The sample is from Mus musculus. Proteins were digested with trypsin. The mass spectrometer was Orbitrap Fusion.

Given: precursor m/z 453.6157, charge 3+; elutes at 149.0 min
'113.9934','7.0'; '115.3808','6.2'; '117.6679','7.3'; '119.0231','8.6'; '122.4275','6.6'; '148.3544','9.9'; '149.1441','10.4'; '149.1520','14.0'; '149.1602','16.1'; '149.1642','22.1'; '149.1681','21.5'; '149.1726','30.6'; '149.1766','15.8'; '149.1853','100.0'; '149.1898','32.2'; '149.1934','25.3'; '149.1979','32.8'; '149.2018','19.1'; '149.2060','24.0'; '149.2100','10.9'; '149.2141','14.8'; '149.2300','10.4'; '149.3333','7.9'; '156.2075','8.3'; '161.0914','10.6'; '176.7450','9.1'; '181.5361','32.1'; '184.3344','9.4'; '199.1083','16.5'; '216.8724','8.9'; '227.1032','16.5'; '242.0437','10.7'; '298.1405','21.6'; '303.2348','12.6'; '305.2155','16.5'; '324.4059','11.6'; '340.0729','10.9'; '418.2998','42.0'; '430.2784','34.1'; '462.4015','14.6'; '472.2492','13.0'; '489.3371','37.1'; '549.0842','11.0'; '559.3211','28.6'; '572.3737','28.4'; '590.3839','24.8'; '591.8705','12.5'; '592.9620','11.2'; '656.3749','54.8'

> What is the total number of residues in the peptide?
A total of 10 residues.

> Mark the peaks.
| m/z | ion |
|---|---|
| 430.2784 | y(4) |
| 559.3211 | y(5) |
| 656.3749 | y(6) |
| 418.2998 | b(1) |
| 489.3371 | b(2) |
| 590.3839 | b(3) |
| 572.3737 | b(3)-H2O |
| 298.1405 | int. PEA |
| 305.2155 | whole tag |

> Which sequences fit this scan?
[TMTpro]-LATIPEALAR, 0.99

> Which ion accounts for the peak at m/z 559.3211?
What appears at m/z 559.3211 is y(5), namely the last 5 residues (EALAR), charge 1+.

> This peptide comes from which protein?
Galactose-3-O-sulfotransferase 3 (Gal3st3, P61315), residues 276 to 285.